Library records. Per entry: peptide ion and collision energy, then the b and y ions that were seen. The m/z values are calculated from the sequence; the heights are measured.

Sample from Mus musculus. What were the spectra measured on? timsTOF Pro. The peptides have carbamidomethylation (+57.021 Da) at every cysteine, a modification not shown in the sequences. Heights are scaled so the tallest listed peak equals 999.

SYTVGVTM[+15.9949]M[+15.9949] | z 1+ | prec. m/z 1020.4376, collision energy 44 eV
> 313.089/383 (y2)
> 414.136/779 (y3)
> 570.226/999 (y5)
> 708.356/685 (b7)
> 770.342/116 (y7)
> 855.392/302 (b8)

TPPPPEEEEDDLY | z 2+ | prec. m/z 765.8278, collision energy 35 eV
> 295.165/808 (y2)
> 393.213/455 (b4)
> 490.266/823 (b5)
> 619.309/646 (b6)
> 748.351/558 (b7)
> 877.394/999 (b8)
> 912.347/411 (y7)
> 1006.436/646 (b9)

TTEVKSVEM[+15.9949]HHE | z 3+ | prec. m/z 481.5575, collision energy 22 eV
> 332.145/565 (b3)
> 431.214/386 (b4)
> 506.729/773 (y8++)
> 556.264/179 (y9++)
> 569.214/782 (y4)
> 579.777/688 (b10++)
> 620.785/999 (y10++)
> 671.309/519 (y11++)
> 698.256/405 (y5)
> 745.409/358 (b7)
> 874.452/509 (b8)
> 884.357/245 (y7)
> 1012.452/217 (y8)
> 1021.487/358 (b9)

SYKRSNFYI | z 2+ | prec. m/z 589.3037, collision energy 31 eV
> 295.165/691 (y2)
> 442.234/999 (y3)
> 535.299/285 (b4)
> 622.331/661 (b5)
> 643.309/90 (y5)
> 736.374/759 (b6)
> 799.410/511 (y6)
> 883.442/849 (b7)
> 927.505/458 (y7)
> 1046.505/736 (b8)
> 1090.568/398 (y8)

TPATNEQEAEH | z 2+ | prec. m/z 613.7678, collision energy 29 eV
> 485.199/216 (y4)
> 613.258/232 (y5)
> 614.278/999 (b6)
> 742.300/113 (y6)
> 742.337/211 (b7)
> 856.343/283 (y7)
> 871.379/227 (b8)
> 942.416/211 (b9)
> 957.391/201 (y8)
> 1028.428/247 (y9)
> 1071.459/252 (b10)